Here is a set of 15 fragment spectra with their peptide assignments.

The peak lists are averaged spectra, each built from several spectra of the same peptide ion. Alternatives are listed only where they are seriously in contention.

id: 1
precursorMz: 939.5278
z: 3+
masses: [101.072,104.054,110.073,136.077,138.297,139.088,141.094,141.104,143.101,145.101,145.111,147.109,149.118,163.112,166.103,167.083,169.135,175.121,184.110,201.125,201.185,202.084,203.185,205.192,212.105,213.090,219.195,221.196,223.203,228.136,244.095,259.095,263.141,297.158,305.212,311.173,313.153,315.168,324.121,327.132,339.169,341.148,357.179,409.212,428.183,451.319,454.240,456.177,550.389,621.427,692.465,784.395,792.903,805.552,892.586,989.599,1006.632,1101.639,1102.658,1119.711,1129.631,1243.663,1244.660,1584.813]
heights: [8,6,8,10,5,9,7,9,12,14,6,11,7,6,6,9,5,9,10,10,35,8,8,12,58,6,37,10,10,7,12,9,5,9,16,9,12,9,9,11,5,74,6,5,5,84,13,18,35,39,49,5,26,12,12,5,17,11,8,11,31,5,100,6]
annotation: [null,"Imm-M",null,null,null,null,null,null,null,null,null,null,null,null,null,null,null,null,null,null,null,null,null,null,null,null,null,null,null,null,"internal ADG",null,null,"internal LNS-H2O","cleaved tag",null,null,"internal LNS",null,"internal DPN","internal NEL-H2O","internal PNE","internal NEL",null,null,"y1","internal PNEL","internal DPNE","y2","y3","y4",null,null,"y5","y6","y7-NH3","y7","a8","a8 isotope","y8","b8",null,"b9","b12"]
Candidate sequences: {"[iTRAQ8plex]-E[Glu->pyro-Glu]MLIADGIDPNELLNSLAAVK[iTRAQ8plex]": "high, 99%"}
Theoretical neutral mass: 2815.5615 Da | Cleavages seen: 11 of 20 | Order not shown by the fragments: E1-I8, P10-E12

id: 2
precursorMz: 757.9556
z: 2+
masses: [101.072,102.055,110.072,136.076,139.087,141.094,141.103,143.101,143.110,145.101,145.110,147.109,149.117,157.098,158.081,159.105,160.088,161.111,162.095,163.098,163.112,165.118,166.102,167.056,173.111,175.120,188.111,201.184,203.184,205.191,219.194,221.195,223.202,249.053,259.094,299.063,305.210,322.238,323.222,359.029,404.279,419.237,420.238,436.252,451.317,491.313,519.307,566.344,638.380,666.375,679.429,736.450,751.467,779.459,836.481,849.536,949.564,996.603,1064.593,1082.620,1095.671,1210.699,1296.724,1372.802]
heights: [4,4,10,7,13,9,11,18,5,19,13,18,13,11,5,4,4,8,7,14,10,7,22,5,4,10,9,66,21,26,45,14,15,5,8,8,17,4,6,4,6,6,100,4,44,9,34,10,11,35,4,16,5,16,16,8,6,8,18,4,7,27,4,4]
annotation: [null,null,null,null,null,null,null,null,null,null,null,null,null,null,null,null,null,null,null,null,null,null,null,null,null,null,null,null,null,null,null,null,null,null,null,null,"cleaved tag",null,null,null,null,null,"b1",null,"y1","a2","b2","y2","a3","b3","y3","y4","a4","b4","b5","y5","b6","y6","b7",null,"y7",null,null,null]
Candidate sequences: {"[iTRAQ8plex]-DVFLGLDK[iTRAQ8plex]": "high, 99%"}
Theoretical neutral mass: 1513.8966 Da | Cleavages seen: 7 of 7 | Order not shown by the fragments: none

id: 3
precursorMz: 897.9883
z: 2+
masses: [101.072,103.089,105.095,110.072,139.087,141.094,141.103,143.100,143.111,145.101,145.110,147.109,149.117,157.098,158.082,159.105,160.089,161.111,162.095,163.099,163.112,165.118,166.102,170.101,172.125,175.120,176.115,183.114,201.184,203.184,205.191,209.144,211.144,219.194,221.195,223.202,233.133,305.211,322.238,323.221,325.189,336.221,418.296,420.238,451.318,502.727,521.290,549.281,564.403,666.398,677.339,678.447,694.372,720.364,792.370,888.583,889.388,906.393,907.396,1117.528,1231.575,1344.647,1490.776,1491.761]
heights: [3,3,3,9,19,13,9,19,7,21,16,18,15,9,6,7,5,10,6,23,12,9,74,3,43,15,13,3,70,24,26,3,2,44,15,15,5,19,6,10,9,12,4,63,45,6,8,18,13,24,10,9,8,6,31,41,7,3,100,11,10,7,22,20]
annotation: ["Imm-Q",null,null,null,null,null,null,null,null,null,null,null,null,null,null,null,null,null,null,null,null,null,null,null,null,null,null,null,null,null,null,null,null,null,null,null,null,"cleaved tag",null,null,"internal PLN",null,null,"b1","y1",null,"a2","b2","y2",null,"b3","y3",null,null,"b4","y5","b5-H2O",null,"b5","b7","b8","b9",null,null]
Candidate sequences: {"[iTRAQ8plex]-DEQDDPLNLK[iTRAQ8plex]": "high, 99%"}
Theoretical neutral mass: 1793.9621 Da | Cleavages seen: 8 of 9 | Order not shown by the fragments: P6-L7

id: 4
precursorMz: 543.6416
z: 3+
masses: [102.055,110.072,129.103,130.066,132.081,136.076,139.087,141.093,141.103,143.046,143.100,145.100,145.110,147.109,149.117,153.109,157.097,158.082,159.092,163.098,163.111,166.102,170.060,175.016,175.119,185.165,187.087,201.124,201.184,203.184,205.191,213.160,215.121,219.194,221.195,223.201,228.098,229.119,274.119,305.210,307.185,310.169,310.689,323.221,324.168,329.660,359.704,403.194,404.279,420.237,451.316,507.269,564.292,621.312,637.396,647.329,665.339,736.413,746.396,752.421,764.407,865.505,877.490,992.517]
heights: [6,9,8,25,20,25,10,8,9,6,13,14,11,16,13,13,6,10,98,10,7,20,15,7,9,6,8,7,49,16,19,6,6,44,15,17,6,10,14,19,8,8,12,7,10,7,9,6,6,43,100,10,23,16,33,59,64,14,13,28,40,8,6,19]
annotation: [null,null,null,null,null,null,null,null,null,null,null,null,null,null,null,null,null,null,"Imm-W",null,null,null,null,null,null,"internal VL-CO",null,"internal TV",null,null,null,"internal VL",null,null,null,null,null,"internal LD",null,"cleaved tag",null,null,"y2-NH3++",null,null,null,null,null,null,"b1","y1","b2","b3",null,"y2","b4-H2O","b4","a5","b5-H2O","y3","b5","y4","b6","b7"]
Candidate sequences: {"[iTRAQ8plex]-DSGTVLDWK[iTRAQ8plex]": "high, 99%"}
Theoretical neutral mass: 1627.9031 Da | Cleavages seen: 8 of 8 | Order not shown by the fragments: none

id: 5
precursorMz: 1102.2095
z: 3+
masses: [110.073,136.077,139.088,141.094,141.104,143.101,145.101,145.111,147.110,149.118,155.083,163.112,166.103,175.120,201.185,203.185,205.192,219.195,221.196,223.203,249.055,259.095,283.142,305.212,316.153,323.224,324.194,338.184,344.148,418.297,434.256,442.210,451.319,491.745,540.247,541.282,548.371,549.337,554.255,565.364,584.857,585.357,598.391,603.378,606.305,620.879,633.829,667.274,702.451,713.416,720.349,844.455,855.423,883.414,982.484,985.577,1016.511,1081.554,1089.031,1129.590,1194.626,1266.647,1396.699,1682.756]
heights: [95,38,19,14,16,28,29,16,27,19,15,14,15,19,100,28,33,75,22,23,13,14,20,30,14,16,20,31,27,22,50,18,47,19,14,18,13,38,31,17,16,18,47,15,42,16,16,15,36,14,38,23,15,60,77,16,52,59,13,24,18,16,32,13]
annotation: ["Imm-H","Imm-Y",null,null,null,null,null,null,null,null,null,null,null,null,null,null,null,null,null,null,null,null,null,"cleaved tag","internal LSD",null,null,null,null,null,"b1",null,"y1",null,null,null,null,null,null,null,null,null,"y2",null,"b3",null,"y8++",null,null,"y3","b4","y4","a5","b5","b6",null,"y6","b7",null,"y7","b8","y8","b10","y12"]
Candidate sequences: {"[iTRAQ8plex]-EGDNYVVLSDILGDEDHLGDMDFK[iTRAQ8plex]": "high, 99%"}
Theoretical neutral mass: 3303.6067 Da | Cleavages seen: 16 of 23 | Order not shown by the fragments: G2-D3, S9-D10, G13-D16, G19-D20

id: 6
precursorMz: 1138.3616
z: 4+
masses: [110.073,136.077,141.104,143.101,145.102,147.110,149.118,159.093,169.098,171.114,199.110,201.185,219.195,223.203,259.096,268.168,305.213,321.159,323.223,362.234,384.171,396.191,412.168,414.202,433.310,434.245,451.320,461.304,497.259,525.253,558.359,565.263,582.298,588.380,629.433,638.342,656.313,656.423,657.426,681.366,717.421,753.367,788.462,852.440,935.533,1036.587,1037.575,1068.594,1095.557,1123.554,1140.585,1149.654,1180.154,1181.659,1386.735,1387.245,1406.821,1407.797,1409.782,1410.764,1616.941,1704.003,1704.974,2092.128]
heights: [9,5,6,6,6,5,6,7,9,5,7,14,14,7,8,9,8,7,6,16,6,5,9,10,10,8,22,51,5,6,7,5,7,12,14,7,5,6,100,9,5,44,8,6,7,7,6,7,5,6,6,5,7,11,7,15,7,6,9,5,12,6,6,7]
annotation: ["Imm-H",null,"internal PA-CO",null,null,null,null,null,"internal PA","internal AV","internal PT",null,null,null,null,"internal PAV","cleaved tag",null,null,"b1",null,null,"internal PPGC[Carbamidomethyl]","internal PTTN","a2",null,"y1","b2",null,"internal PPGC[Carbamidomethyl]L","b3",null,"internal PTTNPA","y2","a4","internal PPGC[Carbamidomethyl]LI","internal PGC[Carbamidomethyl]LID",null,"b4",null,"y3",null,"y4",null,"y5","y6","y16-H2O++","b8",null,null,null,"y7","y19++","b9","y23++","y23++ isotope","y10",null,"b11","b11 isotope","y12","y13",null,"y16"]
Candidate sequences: {"[iTRAQ8plex]-GVPVPPGC[Carbamidomethyl]LIDVNGVPTTNPAVMQESPLGSLLTFAEHK[iTRAQ8plex]": "high, 99%"}
Theoretical neutral mass: 4549.4174 Da | Cleavages seen: 20 of 37 | Order not shown by the fragments: P5-C8, I10-D11, V12-V15, P16-N19, P20-V22, M23-E25, P27-L28, G29-L31

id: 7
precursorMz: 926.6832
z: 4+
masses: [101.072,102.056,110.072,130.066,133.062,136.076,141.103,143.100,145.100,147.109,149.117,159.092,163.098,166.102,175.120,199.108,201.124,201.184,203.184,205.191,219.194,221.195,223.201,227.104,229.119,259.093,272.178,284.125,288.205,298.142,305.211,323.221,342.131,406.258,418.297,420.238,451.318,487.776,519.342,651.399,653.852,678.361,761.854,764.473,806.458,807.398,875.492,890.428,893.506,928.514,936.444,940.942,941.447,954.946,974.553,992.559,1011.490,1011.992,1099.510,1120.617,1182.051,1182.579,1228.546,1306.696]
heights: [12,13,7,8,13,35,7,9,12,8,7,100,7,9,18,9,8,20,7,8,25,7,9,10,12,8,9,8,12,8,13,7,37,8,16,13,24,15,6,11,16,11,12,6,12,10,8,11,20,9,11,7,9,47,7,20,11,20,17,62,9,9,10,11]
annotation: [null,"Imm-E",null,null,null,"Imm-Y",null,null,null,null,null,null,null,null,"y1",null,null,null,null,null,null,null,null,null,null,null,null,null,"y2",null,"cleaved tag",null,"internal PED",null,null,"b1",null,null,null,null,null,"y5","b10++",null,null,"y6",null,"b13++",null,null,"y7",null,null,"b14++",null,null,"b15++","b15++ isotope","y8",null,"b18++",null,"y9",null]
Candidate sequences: {"[iTRAQ8plex]-DEEMALRDEEVTGELPEDLEYEEFNEIR": "fairly high, 90%"}
Theoretical neutral mass: 3702.7038 Da | Cleavages seen: 13 of 27 | Order not shown by the fragments: E2-E10, V11-G13, P16-D18, F24-E26

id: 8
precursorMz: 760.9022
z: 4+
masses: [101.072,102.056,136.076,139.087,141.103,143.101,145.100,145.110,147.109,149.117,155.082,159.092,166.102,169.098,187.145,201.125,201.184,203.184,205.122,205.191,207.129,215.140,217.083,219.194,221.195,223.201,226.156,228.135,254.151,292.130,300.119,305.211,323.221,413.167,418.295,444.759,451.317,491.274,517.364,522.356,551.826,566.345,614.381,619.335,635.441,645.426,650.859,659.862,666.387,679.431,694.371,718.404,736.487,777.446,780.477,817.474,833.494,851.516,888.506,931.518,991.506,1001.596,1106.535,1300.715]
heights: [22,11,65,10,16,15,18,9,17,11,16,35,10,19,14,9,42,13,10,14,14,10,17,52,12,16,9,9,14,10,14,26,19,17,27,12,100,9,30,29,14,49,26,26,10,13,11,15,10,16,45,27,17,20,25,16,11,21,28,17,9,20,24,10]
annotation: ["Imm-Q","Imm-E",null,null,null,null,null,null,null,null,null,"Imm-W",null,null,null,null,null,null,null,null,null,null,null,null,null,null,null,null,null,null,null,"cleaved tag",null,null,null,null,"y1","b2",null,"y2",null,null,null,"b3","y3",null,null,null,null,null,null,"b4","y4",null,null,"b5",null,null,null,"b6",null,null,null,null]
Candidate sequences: {"[iTRAQ8plex]-GEQVVNIGSQDMNDDVWLTLAK[iTRAQ8plex]": "fairly high, 90%"}
Theoretical neutral mass: 3039.5797 Da | Cleavages seen: 9 of 21 | Order not shown by the fragments: G1-E2, I7-L18

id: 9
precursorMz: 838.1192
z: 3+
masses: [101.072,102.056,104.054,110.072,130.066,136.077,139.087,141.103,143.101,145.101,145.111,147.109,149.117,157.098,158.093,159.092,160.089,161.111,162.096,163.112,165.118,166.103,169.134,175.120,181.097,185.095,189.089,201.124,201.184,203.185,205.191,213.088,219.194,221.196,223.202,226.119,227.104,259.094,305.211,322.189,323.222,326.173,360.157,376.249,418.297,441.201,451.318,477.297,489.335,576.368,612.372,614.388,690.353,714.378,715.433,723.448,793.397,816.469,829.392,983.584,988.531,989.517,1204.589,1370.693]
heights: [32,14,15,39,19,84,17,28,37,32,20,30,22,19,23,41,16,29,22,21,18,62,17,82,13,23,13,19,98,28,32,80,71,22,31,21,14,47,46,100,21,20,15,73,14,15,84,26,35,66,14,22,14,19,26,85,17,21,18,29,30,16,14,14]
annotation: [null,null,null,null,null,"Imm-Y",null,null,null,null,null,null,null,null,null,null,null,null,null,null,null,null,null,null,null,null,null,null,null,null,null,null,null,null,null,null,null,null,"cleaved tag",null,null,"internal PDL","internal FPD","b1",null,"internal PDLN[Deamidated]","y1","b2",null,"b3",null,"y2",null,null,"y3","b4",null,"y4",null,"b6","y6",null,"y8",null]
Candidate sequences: {"[iTRAQ8plex]-ATVFIFPDLN[Deamidated]TGN[Deamidated]TTYK[iTRAQ8plex]": "high, 99%"}
Theoretical neutral mass: 2511.3358 Da | Cleavages seen: 11 of 16 | Order not shown by the fragments: I5-F6, P7-L9, N10-T11, G12-N13

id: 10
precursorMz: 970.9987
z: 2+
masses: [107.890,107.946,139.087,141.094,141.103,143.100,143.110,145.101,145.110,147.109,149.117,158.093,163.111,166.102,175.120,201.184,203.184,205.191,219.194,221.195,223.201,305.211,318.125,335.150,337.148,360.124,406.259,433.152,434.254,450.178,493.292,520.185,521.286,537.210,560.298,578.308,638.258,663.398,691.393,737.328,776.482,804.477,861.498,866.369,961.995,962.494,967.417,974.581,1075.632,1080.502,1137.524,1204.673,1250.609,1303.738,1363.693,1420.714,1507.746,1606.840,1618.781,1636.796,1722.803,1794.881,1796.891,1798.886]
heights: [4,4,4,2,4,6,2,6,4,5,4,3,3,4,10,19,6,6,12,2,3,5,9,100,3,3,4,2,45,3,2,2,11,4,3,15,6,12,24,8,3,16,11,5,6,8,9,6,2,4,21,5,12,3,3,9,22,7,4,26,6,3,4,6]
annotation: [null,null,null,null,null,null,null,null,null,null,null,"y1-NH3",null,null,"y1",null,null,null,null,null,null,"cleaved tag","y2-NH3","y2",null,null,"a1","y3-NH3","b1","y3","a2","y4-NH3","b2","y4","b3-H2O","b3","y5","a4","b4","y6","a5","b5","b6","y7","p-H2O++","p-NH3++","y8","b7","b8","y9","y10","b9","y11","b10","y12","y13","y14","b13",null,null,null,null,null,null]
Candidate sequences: {"[iTRAQ8plex]-ESGLLGLTEVTSDC[Carbamidomethyl]R": "high, 99%"}
Theoretical neutral mass: 1939.9828 Da | Cleavages seen: 14 of 14 | Order not shown by the fragments: none

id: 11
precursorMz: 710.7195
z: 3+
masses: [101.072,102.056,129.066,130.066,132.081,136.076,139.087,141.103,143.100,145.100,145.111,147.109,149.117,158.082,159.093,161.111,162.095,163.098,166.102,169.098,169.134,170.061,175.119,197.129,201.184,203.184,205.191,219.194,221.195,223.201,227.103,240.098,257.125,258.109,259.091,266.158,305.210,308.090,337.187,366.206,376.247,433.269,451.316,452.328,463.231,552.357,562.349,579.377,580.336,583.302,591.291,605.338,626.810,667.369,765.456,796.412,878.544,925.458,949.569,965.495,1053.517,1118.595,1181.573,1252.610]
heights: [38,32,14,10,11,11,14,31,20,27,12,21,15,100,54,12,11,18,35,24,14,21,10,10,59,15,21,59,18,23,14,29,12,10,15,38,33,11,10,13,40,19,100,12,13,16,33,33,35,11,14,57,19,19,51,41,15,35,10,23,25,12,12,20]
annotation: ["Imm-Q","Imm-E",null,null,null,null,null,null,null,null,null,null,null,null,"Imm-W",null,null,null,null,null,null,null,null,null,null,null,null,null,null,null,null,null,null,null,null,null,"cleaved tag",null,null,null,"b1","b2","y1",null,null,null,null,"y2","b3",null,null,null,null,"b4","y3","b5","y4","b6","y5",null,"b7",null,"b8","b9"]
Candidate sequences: {"[iTRAQ8plex]-AGFSEEQQAIWQK[iTRAQ8plex]": "high, 99%"}
Theoretical neutral mass: 2129.1367 Da | Cleavages seen: 12 of 12 | Order not shown by the fragments: none

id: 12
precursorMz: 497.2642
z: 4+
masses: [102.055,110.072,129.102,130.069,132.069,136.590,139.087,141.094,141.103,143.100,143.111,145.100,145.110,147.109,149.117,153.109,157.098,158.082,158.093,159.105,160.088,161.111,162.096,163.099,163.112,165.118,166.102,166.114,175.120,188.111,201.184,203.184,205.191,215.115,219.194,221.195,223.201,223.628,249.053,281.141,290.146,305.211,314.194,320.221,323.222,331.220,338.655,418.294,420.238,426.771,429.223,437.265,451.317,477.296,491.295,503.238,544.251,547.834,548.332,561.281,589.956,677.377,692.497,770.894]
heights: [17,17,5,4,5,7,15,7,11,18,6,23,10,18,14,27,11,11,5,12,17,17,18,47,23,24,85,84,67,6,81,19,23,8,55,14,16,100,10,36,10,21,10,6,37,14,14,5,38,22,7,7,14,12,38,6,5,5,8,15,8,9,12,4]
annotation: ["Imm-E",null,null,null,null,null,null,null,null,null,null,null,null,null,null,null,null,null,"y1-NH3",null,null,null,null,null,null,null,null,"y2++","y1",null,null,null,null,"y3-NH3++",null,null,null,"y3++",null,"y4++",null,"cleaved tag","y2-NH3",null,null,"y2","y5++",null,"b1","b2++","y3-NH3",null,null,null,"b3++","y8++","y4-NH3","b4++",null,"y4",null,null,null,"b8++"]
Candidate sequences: {"[iTRAQ8plex]-DK[iTRAQ8plex]EISEDDDRR": "high, 99%"}
Theoretical neutral mass: 1985.0275 Da | Cleavages seen: 9 of 10 | Order not shown by the fragments: S5-E6

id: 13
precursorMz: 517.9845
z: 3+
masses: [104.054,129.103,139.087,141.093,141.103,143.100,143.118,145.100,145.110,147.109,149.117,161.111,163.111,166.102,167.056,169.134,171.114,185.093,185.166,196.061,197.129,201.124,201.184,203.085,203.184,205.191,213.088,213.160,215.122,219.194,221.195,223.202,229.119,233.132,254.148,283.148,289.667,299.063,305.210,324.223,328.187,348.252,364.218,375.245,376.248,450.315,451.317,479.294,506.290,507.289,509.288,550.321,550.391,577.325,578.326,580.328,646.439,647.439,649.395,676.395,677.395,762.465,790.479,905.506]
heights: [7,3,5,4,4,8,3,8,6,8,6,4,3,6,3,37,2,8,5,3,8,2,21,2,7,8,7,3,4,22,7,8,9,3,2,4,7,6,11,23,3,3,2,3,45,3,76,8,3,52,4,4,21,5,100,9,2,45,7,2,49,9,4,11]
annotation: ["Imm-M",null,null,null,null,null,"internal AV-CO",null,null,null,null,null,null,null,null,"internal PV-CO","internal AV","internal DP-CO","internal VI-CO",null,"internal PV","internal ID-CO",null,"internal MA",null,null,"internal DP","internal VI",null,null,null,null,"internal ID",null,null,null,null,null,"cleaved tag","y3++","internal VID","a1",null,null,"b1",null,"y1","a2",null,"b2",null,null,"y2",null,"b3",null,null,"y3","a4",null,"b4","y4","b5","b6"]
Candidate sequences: {"[iTRAQ8plex]-AMAVIDPVK[iTRAQ8plex]": "high, 99%"}
Theoretical neutral mass: 1550.9316 Da | Cleavages seen: 8 of 8 | Order not shown by the fragments: none

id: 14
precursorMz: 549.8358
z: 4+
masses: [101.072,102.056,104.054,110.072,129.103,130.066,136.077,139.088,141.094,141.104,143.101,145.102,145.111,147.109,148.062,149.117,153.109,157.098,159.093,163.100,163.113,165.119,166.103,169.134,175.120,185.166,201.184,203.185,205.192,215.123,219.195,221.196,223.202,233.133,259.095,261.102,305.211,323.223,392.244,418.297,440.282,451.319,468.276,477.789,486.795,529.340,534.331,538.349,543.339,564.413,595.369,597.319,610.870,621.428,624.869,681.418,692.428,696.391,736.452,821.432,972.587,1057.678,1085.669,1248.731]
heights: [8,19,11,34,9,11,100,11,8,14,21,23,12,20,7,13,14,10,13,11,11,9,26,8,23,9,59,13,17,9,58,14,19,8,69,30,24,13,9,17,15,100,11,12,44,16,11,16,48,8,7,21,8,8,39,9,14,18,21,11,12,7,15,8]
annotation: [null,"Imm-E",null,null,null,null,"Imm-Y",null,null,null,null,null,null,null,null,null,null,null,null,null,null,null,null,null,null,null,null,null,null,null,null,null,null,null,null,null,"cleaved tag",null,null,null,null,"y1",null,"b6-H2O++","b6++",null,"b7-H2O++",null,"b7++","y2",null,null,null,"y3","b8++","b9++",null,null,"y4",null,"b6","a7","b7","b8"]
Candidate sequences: {"[iTRAQ8plex]-ERVPVSIYLVN[Deamidated]GIK[iTRAQ8plex]": "high, 99%"}
Theoretical neutral mass: 2195.3139 Da | Cleavages seen: 8 of 13 | Order not shown by the fragments: E1-S6

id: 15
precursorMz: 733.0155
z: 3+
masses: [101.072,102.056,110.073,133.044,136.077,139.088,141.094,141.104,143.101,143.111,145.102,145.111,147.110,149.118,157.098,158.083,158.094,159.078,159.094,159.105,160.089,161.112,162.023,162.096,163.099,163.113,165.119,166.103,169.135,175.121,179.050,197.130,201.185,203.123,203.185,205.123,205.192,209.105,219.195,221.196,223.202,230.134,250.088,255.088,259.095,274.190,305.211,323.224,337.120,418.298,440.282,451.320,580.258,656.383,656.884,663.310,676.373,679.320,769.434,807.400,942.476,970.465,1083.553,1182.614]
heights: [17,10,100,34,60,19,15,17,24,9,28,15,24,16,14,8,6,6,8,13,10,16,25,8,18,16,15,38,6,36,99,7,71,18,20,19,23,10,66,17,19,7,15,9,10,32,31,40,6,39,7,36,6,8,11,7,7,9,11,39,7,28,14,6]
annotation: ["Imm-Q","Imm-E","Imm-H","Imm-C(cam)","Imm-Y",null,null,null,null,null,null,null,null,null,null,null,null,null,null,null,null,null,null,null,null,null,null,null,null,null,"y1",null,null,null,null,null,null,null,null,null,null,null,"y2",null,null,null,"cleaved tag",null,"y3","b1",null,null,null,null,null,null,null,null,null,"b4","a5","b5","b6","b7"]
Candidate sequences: {"[iTRAQ8plex]-IC[Carbamidomethyl]NDYIVNEQHAVSAC[Carbamidomethyl]": "high, 99%"}
Theoretical neutral mass: 2196.0246 Da | Cleavages seen: 8 of 15 | Order not shown by the fragments: C2-D4, N8-V13

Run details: Taxon: Escherichia coli. These are HCD spectra.